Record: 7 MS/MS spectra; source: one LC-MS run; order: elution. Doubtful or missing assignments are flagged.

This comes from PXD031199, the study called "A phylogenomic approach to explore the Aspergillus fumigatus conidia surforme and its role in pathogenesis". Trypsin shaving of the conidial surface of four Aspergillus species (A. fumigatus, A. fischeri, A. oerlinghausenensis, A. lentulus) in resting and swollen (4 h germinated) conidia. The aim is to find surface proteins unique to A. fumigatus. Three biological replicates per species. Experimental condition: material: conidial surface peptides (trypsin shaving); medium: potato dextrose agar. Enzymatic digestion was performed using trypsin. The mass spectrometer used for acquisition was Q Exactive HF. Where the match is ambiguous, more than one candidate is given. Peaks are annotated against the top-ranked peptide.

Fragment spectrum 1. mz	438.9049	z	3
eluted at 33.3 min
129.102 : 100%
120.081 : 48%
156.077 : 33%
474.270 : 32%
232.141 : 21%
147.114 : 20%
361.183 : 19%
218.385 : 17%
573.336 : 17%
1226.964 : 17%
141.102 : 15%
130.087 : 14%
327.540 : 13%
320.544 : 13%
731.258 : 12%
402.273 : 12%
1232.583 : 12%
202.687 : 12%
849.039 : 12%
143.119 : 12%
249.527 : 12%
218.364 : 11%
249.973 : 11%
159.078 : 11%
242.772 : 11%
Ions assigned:
232.141 y2 +GR
361.183 y3 +E
474.270 y4 +I
573.336 y5 +V
Best hit: KEGLQGEVIEGR
ID confidence: fairly confident, 90%
Next best: none in contention
Mods: none
Chemical formula: C55H95N17O20
Calculated monoisotopic mass: 1313.6939 Da

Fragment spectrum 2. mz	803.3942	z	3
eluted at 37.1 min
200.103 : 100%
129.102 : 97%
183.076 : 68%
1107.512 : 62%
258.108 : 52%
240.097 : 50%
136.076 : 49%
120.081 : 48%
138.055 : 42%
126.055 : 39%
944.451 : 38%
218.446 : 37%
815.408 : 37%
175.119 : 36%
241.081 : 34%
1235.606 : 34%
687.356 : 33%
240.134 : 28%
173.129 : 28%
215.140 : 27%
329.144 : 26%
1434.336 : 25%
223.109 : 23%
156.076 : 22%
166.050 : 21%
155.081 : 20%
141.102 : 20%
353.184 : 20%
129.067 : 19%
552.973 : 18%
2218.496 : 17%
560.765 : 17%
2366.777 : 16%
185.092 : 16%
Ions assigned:
175.119 y1 +R
687.356 y5
815.408 y6 +Q
944.451 y7 +E
1107.512 y8 +Y
1235.606 y9 +K
200.103 b2 +AQ
329.144 b3 +E
183.076 b2-17
240.097 int QE-18
258.108 int QE
120.081 imm F
136.076 imm Y
Best hit: AQEQLAFEQQKYEQQQQQR
ID confidence: fairly confident, 90%
Next best: none in contention
Mods: none
Chemical formula: C102H158N32O36
Calculated monoisotopic mass: 2407.1516 Da

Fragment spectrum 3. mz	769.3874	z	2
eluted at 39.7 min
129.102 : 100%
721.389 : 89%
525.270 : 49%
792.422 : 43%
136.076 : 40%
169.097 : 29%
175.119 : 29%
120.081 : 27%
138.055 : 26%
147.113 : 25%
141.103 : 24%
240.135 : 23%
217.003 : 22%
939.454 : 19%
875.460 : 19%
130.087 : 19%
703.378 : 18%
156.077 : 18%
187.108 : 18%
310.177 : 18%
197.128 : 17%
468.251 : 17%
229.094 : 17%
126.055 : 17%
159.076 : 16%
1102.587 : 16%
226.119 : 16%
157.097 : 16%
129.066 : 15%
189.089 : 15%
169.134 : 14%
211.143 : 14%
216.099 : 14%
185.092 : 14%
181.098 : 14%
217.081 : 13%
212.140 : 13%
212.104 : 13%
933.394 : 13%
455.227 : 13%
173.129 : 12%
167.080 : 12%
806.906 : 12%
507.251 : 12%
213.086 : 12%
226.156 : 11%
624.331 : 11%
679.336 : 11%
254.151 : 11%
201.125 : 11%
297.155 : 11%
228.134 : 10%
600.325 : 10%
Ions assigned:
147.113 y1 +K
310.177 y2 +Y
468.251 y4 +GT
525.270 y5 +G
624.331 y6 +V
721.389 y7 +P
792.422 y8 +A
939.454 y9 +M(+15.99)
157.097 b2 +VG
130.087 y1-17
507.251 y5-18
703.378 y7-18
875.460 y9-64
1102.587 y12-64
240.135 b3-18
129.102 a2
141.103 int AP-28
159.076 int GT
169.097 int AP
169.134 int PV-28
197.128 int PV
216.099 int TN
228.134 int GGL
229.094 int NGG
254.151 int PVG
136.076 imm Y
Best hit: VGTNGGLM(+15.99)APVGGTYK
ID confidence: confident, 99%
Next best: none in contention
Mods: oxidation on M8
Chemical formula: C66H108N18O22S
Calculated monoisotopic mass: 1536.7606 Da

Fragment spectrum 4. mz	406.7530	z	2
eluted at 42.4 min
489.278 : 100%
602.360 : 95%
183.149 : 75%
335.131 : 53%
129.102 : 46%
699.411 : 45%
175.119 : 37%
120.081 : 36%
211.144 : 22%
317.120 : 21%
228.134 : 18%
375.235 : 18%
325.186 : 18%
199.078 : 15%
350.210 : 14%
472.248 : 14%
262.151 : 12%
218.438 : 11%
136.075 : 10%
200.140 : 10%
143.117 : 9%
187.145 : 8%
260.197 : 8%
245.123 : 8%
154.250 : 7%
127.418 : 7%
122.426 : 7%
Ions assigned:
175.119 y1 +R
262.151 y2 +S
375.235 y3 +L
489.278 y4 +N
602.360 y5 +L
699.411 y6 +P
350.210 y6^2
211.144 b2 +LP
245.123 y2-17
472.248 y4-17
183.149 a2
200.140 int LN-28
228.134 int LN
325.186 int PLN
Best hit: LPLNLSR
ID confidence: confident, 99%
Next best: none in contention
Mods: none
Chemical formula: C36H65N11O10
Calculated monoisotopic mass: 811.4916 Da

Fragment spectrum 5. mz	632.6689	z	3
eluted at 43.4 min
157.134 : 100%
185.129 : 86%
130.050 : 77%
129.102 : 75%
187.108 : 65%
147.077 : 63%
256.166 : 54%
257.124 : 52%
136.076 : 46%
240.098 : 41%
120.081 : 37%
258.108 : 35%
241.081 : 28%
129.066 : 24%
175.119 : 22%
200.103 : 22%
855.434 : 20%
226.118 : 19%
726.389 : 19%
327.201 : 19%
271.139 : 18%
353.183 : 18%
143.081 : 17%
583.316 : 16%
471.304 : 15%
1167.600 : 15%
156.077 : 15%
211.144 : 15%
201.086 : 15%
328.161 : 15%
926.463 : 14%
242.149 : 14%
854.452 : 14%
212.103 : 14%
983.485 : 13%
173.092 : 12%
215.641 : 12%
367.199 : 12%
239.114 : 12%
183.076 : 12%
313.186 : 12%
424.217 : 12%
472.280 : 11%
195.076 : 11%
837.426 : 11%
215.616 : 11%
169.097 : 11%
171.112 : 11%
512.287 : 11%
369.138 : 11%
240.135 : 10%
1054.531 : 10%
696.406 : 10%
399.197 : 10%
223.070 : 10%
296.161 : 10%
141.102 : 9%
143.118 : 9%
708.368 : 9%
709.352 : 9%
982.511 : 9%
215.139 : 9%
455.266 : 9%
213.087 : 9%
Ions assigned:
147.077 y1 +Q
185.129 b2 +AL
256.166 b3 +A
327.201 b4 +A
455.266 b5 +Q
583.316 b6 +Q
696.406 b7 +L
129.066 y1-18
130.050 y1-17
257.124 y2-18
258.108 y2-17
726.389 y6-18
854.452 y7-18
855.434 y7-17
982.511 y8-18
983.485 y8-17
157.134 a2
271.139 int AAQ
313.186 int QLA
328.161 int AQQ
399.197 int AAQQ
Best hit: ALAAQQLAEQQRIAEQQ
ID confidence: tentative, 45%
Next best: ALAAQQLAEQQRLAEQQ (tentative, 45%)
Leucine and isoleucine cannot be told apart here.

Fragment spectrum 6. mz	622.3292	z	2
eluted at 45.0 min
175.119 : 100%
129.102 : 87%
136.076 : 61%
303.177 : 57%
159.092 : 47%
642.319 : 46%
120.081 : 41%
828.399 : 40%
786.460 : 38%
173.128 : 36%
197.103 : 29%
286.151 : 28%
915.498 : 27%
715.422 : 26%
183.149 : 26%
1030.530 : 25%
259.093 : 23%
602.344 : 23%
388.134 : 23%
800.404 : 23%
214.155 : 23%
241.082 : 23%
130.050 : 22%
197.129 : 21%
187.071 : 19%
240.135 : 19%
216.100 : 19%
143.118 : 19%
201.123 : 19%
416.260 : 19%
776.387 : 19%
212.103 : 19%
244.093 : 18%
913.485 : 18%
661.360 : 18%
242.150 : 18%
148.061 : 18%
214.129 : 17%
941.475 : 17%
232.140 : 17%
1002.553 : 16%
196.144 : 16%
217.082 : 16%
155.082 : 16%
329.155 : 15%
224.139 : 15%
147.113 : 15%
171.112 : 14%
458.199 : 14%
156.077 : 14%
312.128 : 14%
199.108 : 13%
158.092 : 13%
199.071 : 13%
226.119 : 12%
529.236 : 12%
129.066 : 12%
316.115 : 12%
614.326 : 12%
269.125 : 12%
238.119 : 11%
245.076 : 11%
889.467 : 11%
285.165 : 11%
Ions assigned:
175.119 y1 +R
303.177 y2 +Q
416.260 y3 +I
602.344 y4 +W
715.422 y5 +L
786.460 y6 +A
915.498 y7 +E
1030.530 y8 +D
214.129 b2 +GR
329.155 b3 +D
458.199 b4 +E
529.236 b5 +A
642.319 b6 +L
828.399 b7 +W
941.475 b8 +I
158.092 y1-17
285.165 y2-18
286.151 y2-17
197.103 b2-17
312.128 b3-17
614.326 a6
800.404 a7
913.485 a8
214.155 int IQ-28
217.082 int DE-28
242.150 int IQ
245.076 int DE
316.115 int DEA
159.092 imm W
Best hit: GRDEALWIQR
ID confidence: confident, 99%
Next best: none in contention
Mods: none
Chemical formula: C54H86N18O16
Calculated monoisotopic mass: 1242.6469 Da

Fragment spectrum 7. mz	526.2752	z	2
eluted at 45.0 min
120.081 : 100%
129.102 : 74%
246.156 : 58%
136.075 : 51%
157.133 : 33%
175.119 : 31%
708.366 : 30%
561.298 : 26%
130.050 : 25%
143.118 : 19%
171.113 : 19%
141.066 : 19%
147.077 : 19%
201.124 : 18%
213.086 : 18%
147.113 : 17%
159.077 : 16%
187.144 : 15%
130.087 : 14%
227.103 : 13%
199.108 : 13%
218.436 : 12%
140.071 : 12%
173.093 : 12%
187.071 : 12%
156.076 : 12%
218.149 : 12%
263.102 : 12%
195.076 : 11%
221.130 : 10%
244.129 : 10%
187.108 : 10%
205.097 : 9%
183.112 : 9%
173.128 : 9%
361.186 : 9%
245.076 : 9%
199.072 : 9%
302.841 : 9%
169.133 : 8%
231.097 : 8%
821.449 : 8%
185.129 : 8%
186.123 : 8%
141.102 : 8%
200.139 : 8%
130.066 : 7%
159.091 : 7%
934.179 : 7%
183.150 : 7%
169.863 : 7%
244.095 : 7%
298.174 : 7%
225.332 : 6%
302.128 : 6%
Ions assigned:
175.119 y1 +R
246.156 y2 +A
361.186 y3 +D
561.298 y5 +TV
708.366 y6 +F
821.449 y7 +I
231.097 b2 +ET
213.086 b2-18
120.081 imm F
Best hit: ETIFTVDAR
ID confidence: confident, 99%
Next best: none in contention
Mods: none
Chemical formula: C46H74N12O16
Calculated monoisotopic mass: 1050.5346 Da